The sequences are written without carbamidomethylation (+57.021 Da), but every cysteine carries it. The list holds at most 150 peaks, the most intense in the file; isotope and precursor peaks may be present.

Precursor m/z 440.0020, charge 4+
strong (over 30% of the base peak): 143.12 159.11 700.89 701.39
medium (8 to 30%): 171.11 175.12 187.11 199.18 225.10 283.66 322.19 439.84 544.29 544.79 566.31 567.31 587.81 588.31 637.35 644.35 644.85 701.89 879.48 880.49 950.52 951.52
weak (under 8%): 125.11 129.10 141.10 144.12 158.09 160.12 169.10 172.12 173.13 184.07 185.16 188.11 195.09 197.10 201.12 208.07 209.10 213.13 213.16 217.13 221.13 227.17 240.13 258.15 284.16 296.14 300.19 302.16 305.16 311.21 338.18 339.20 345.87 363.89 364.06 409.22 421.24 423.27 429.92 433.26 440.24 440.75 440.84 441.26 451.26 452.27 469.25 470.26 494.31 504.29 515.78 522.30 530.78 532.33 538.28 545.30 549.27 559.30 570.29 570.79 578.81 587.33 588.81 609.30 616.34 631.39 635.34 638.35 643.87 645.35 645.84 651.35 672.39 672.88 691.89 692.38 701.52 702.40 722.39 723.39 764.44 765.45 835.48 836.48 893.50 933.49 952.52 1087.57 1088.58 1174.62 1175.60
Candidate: GLSVLLSHAK(+114.04)APFFR [99%]
PTMs: a diglycine remnant of ubiquitin on K10; Molecular formula: C82H129N23O20; Theoretical neutral mass: 1755.9784 Da; Mass error: +0.3 ppm; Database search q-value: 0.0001; From protein: Transmembrane glycoprotein NMB (Gpnmb, Q99P91); Precursor neutral mass: 1755.979 Da; Residues whose order the peaks leave open: G1-L2
Peak labels: y1 at 175.12, y2 at 322.19, y3 at 469.25, y4 at 566.31, y4 2+ at 283.66, y5 at 637.35, y6 at 879.48, y7 at 950.52, y8 2+ at 544.29, y9 at 1174.62, y9 2+ at 587.81, y10 2+ at 644.35, y11 2+ at 700.89, b2 at 171.11, b3 at 258.15, y1-NH3 at 158.09, y2-NH3 at 305.16, y7-NH3 at 933.49, y9-H2O 2+ at 578.81, y10-H2O 2+ at 635.34, y11-H2O 2+ at 691.89, y11-NH3 2+ at 692.38, b3-H2O at 240.13, b4-H2O at 339.20, a2 at 143.12, int(AP-CO) at 141.10, int(SV-CO) at 159.11, int(AP) at 169.10, int(LS-CO) at 173.13, int(VL-CO) at 185.16, int(SV) at 187.11, int(SH-CO) at 197.10, int(LL-CO) at 199.18, int(LS) at 201.12, int(HA) at 209.10, int(VL) at 213.16, int(SH) at 225.10, int(LL) at 227.17, int(SHA) at 296.14, int(LSV) at 300.19, int(LSH) at 338.18, int(LSHA) at 409.22, int(LLSH) at 451.26, int(SHAK(+114.04)) at 538.28, a2 M+1 at 144.12, int(SV-CO) M+1 at 160.12, b2 M+1 at 172.12, int(SV) M+1 at 188.11, y4 2+ M+1 at 284.16, int(LLSH) M+1 at 452.27, y3 M+1 at 470.26, y8 2+ M+1 at 544.79, y8 2+ M+2 at 545.30, y4 M+1 at 567.31, y9 2+ M+1 at 588.31, y9 2+ M+2 at 588.81, y5 M+1 at 638.35, y10 2+ M+1 at 644.85, y10 2+ M+2 at 645.35, y11 2+ M+1 at 701.39, y11 2+ M+2 at 701.89, y11 2+ M+3 at 702.40, y6 M+1 at 880.49, y7 M+1 at 951.52, y7 M+2 at 952.52

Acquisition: In terms of species, the sample is from Mus musculus. Experimental condition: material: macrophages; treatment: vehicle (PBS); extract: K-ε-GG ubiquitin remnant peptide enrichment. enzyme=trypsin. MS2 spectra: HCD, acquired on Q Exactive.